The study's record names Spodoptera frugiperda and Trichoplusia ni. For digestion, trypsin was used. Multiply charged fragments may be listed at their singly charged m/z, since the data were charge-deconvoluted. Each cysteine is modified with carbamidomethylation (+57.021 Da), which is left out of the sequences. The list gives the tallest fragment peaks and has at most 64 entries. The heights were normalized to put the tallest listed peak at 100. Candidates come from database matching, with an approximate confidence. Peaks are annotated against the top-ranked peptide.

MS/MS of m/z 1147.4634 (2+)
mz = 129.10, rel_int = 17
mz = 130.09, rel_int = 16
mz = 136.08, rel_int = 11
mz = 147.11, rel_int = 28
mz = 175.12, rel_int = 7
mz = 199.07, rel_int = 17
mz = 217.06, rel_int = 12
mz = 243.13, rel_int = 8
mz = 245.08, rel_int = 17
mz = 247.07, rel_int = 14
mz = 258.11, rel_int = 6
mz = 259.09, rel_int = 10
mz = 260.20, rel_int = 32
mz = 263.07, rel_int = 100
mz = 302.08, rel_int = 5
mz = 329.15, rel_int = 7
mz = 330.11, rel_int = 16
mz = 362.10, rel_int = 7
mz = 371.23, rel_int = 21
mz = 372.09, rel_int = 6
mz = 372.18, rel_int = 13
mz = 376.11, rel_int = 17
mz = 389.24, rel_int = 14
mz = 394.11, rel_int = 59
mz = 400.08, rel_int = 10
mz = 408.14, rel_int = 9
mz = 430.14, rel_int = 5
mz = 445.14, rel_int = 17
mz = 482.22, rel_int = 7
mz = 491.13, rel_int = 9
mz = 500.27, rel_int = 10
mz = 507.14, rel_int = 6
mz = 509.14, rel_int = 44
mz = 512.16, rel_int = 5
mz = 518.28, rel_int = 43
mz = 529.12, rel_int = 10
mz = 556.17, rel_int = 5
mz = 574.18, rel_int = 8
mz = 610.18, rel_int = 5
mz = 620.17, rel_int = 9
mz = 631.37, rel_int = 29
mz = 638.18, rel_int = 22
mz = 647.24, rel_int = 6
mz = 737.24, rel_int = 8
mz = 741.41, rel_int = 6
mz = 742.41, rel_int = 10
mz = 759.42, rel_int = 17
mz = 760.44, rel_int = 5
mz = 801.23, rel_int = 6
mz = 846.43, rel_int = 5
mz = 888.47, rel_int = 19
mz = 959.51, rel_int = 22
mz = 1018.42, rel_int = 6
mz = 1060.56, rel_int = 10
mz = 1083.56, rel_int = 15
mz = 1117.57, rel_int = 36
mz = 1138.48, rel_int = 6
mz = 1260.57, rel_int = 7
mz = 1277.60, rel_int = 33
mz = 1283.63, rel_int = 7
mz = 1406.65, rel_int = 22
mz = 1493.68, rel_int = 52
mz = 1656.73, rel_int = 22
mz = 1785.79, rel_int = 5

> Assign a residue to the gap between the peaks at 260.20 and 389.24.
Observed difference: 129.04. Matching residue: glutamate (E). Residue mass: 129.04.

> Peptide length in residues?
A total of 19 residues.

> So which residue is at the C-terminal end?
It is lysine (K).

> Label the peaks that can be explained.
| m/z | ion |
|---|---|
| 147.11 | y1 |
| 260.20 | y2 |
| 389.24 | y3 |
| 518.28 | y4 |
| 631.37 | y5 |
| 759.42 | y6 |
| 888.47 | y7 |
| 1060.56 | y9 |
| 1117.57 | y10 |
| 1277.60 | y11 |
| 1406.65 | y12 |
| 1493.68 | y13 |
| 1656.73 | y14 |
| 1785.79 | y15 |
| 263.07 | b2 |
| 394.11 | b3 |
| 509.14 | b4 |
| 638.18 | b5 |
| 801.23 | b6 |
| 129.10 | y1-H2O |
| 130.09 | y1-NH3 |
| 371.23 | y3-H2O |
| 500.27 | y4-H2O |
| 741.41 | y6-H2O |
| 1260.57 | y11-NH3 |
| 199.07 | b2-CH4SO |
| 330.11 | b3-CH4SO |
| 445.14 | b4-CH4SO |
| 491.13 | b4-H2O |
| 574.18 | b5-CH4SO |
| 620.17 | b5-H2O |
| 737.24 | b6-CH4SO |
| 243.13 | int(IE) |
| 245.08 | int(DE) |
| 247.07 | int(DM) |
| 258.11 | int(EQ) |
| 259.09 | int(EE) |
| 329.15 | int(AEQ) |
| 372.18 | int(IEE) |
| 408.14 | int(DEY) |
| 136.08 | imm Y |

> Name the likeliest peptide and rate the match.
- M(+15.99)DMDEYSECGTAEQIEEIK: probable
- MDM(+15.99)DEYSECGTAEQIEEIK: outside chance
The fragments leave the site open.

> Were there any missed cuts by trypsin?
No.

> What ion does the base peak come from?
m/z 263.07 is due to b2, that is, the first 2 residues (MD), charge 1+.